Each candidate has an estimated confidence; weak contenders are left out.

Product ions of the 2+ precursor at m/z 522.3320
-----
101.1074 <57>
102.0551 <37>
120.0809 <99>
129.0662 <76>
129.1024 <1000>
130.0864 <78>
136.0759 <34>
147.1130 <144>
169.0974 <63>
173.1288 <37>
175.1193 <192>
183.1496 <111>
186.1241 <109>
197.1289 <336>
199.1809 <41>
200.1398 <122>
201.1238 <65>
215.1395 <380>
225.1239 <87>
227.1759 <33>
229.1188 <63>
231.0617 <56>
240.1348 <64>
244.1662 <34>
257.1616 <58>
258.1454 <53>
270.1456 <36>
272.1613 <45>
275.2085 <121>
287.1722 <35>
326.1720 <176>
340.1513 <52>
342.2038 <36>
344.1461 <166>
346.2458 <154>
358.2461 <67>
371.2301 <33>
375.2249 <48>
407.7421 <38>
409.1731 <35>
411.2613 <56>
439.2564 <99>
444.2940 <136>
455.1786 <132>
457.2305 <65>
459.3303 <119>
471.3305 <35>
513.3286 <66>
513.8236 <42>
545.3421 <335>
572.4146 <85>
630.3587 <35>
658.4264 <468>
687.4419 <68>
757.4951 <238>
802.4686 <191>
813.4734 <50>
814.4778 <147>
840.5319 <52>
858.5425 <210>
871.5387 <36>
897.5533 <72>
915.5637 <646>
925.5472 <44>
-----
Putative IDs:
  KGTVLTGLVR	firm, 99%
Modifications: none; Theoretical neutral mass: 1042.6499 Da; Precursor error: -0.4 ppm; Backbone bonds with an ion: 7 of 9; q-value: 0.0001; Protein match: Acetyltransferase, GNAT family (HMPREF0397_1739, D5REV4); Residues the ladder does not order: G7-V9
Assignments:
* 101.1074 = a1
* 169.0974 = b2-NH3
* 175.1193 = y1
* 186.1241 = b2
* 240.1348 = internal GTV-H2O
* 257.1616 = y2-NH3
* 258.1454 = internal GTV
* 270.1456 = b3-NH3
* 272.1613 = internal LTG
* 287.1722 = b3
* 371.2301 = internal GTVL
* 444.2940 = y4
* 513.3286 = precursor-H2O²⁺
* 513.8236 = precursor-NH3²⁺
* 545.3421 = y5
* 658.4264 = y6
* 757.4951 = y7
* 840.5319 = y8-H2O
* 858.5425 = y8
* 897.5533 = y9-H2O
* 915.5637 = y9
Looks chimeric with: EIDDLLAKK, 2+, precursor 522.80. Ions: y1 147.1130, y2 275.2085, y3 346.2458, y4 459.3303, y5 572.4146, y6 687.4419, y7 802.4686

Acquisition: The sample comes from Fusobacterium nucleatum subsp. nucleatum ATCC 23726. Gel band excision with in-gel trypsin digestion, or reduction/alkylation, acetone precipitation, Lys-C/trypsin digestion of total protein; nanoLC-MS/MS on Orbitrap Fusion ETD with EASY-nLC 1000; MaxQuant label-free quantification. Recorded for this sample: strain: ATCC 23726; material: cells; genome: NZ_CP028109.1. Proteins were proteolysed with trypsin. The instrument was Orbitrap Fusion, and the fragmentation method was HCD.